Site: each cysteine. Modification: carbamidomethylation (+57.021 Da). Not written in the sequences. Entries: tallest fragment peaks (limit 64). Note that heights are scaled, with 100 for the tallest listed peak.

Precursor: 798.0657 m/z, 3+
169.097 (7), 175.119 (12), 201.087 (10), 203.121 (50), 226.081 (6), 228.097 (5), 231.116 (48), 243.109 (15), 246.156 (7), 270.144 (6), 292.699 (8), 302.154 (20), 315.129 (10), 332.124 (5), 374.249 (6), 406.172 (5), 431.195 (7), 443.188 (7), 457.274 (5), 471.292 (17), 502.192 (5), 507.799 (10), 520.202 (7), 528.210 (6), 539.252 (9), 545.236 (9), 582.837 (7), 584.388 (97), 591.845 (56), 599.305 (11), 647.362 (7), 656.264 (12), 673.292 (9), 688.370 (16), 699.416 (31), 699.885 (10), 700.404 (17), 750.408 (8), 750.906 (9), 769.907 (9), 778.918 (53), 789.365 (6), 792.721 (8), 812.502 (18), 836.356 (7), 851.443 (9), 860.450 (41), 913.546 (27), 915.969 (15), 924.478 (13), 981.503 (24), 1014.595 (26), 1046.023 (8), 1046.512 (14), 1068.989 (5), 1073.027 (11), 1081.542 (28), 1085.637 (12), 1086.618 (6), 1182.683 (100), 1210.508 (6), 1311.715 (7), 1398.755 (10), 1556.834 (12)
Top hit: VMAENQYGTSEPATTIDPIKAR - high
Mods: none
Error: +0.5 ppm
Intensity explained: 88%
Neutral mass: 2391.175 Da
Marked peaks: int(PA) (169.097), y1 (175.119), int(AE) (201.087), a2 (203.121), b2 (231.116), int(NQ) (243.109), y2 (246.156), int(PAT) (270.144), y5++ (292.699), b3 (302.154), int(AEN) (315.129), y3 (374.249), int(NQY) (406.172), b4 (431.195), int(AENQ) (443.188), y8++ (457.274), y9++ (507.799), b5-NH3 (528.210), b5 (545.236), y11-H2O++ (582.837), y5 (584.388), y11++ (591.845), int(PATTID) (599.305), y12-H2O++ (647.362), b6-NH3 (656.264), b6 (673.292), y6 (699.416), y13++ (699.885), y14++ (750.408), y14++ 13C (750.906), y15-H2O++ (769.907), y15++ (778.918), y7 (812.502), b7 (836.356), y16-H2O++ (851.443), y16++ (860.450), y8 (913.546), y17-NH3++ (915.969), y17++ (924.478), y18++ (981.503), y9 (1014.595), y19++ (1046.023), y20-NH3++ (1073.027), y20++ (1081.542), y10 (1085.637), y11 (1182.683), b11 (1210.508), y12 (1311.715), y13 (1398.755), y15 (1556.834)

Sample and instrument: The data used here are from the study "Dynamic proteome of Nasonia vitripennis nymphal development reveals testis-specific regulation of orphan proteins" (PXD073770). The material is from Nasonia vitripennis. The protease here was trypsin. MS instrument: Q Exactive HF.